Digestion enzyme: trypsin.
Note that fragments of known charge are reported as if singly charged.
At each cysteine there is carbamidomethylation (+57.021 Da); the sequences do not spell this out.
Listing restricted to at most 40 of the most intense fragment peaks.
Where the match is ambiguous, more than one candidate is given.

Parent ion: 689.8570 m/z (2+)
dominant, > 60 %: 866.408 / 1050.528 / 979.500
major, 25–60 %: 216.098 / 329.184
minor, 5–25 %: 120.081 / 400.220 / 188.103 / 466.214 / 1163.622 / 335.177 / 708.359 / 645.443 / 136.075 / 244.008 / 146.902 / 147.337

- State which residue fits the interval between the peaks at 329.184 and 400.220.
  gap=71.036; residue=alanine (A); residue mass=71.037

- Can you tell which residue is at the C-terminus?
  It is lysine (K).

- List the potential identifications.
  NTLALGTELMGMK
Estimated confidence: 99%

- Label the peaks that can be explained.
  188.103 a2 | 216.098 b2 | 329.184 b3 | 335.177 y3 | 400.220 b4 | 466.214 y4 | 866.408 y8 | 979.500 y9 | 1050.528 y10 | 1163.622 y11

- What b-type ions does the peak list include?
  b2, b3 and b4.

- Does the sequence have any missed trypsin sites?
  None were missed.

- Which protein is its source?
  Sorting nexin-7-like (LOC113505560, A0A7E5WV26, Trichoplusia ni), residues 225 to 237.

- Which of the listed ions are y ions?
  y3, y4, y8, y9, y10 and y11.